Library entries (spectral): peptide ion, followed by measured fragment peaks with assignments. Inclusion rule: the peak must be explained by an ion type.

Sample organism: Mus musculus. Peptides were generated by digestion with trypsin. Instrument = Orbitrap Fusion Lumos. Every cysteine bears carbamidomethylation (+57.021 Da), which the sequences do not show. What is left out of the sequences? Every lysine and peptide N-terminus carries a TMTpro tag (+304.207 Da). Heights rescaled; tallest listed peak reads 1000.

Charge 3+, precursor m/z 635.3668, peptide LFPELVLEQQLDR
mz[101.071] = 67 = immonium Q
mz[102.056] = 128 = immonium E
mz[120.081] = 68 = immonium F
mz[175.120] = 340 = y1
mz[199.108] = 73 = int PE-CO
mz[227.102] = 183 = int PE
mz[243.136] = 112 = int EL
mz[290.148] = 96 = y2
mz[390.300] = 96 = a1
mz[403.231] = 114 = y3
mz[418.301] = 496 = b1
mz[531.294] = 83 = y4
mz[565.369] = 906 = b2
mz[642.327] = 118 = y5-NH3
mz[659.351] = 274 = y5
mz[763.470] = 83 = a4
mz[770.377] = 80 = y6-H2O
mz[788.389] = 417 = y6
mz[791.469] = 1000 = b4
mz[901.483] = 547 = y7
mz[904.547] = 315 = b5
mz[1000.537] = 215 = y8
Estimated confidence: 99%

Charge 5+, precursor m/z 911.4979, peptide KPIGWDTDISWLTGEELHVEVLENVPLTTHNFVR
mz[102.056] = 146 = immonium E
mz[110.071] = 460 = immonium H
mz[120.081] = 74 = immonium F
mz[159.092] = 471 = immonium W
mz[175.120] = 104 = y1
mz[183.150] = 205 = int PI-CO
mz[211.145] = 81 = int PI
mz[237.136] = 73 = int HV
mz[243.136] = 92 = int EL
mz[274.121] = 84 = int SW
mz[305.216] = 83 = cleaved tag
mz[369.265] = 190 = b1++
mz[387.210] = 85 = y6++
mz[474.333] = 232 = b3++
mz[535.297] = 110 = y4
mz[542.801] = 328 = y9++
mz[595.885] = 96 = b5++
mz[653.397] = 275 = b6++
mz[653.902] = 307 = b6++ M+1
mz[672.362] = 217 = y5
mz[703.913] = 84 = b7++
mz[737.519] = 213 = b1
mz[761.436] = 747 = b8++
mz[773.403] = 219 = y6
mz[817.969] = 269 = b9++
mz[852.486] = 284 = b10-H2O++
mz[852.989] = 390 = b10-NH3++
mz[861.498] = 345 = b10++
mz[874.456] = 336 = y7
mz[896.471] = 92 = b18+++
mz[945.524] = 96 = b11-H2O++
mz[946.030] = 167 = b11-NH3++
mz[954.532] = 100 = b11++
mz[972.518] = 233 = b20+++
mz[972.860] = 479 = b20+++ M+1
mz[987.543] = 200 = y8
mz[1066.578] = 81 = y9-H2O
mz[1084.595] = 1000 = y9
mz[1219.151] = 81 = b16++
mz[1323.682] = 84 = y23++
Estimated confidence: 99%

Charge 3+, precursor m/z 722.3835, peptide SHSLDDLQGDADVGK
mz[101.071] = 98 = immonium Q
mz[110.072] = 398 = immonium H
mz[201.124] = 120 = int SL
mz[265.158] = 155 = b2++
mz[299.670] = 180 = b3-H2O++
mz[305.216] = 162 = cleaved tag
mz[308.674] = 319 = b3++
mz[356.210] = 45 = b4-H2O++
mz[365.215] = 57 = b4++
mz[392.249] = 107 = b1
mz[413.725] = 65 = b5-H2O++
mz[422.731] = 264 = b5++
mz[451.324] = 264 = y1
mz[471.239] = 137 = b6-H2O++
mz[480.243] = 1000 = b6++
mz[501.315] = 54 = a2
mz[508.344] = 409 = y2
mz[529.308] = 172 = b2
mz[536.784] = 77 = b7++
mz[537.291] = 83 = b7++ M+1
mz[607.411] = 169 = y3
mz[616.342] = 165 = b3
mz[844.447] = 53 = b5
mz[959.480] = 209 = b6
mz[965.525] = 89 = y7
Estimated confidence: 99%

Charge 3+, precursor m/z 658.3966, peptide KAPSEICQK
mz[305.217] = 955 = cleaved tag
mz[369.263] = 594 = b1++
mz[451.322] = 787 = y1
mz[561.345] = 811 = b5++
mz[579.378] = 560 = y2
mz[737.527] = 409 = b1
mz[739.415] = 1000 = y3
mz[852.494] = 579 = y4
mz[1165.629] = 900 = y7
Estimated confidence: 99%